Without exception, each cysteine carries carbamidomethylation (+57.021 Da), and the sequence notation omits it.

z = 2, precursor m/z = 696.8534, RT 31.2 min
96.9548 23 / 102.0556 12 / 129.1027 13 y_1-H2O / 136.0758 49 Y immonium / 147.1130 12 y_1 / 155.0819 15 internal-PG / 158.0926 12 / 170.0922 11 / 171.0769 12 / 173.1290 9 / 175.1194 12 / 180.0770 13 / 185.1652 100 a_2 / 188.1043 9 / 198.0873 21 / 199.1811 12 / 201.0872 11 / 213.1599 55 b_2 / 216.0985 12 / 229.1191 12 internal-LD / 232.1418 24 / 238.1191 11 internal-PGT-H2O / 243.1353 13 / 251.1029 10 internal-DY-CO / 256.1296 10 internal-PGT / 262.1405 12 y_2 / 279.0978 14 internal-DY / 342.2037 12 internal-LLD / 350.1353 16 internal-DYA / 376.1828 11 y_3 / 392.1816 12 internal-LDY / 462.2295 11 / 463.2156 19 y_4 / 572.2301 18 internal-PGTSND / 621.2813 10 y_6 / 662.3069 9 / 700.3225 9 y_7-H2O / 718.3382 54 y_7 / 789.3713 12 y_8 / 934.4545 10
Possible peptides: {"VLLDYAPGTSNDK": "99%"}
Chemical formula: C61H97N15O22
Calculated mass: 1391.6933 Da
Error: -0.7 ppm
Share of listed intensity explained: 67%
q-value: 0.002
Neutral mass: 1391.692 Da

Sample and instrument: The proteins underwent trypsin digestion. Precursor fragmentation: HCD.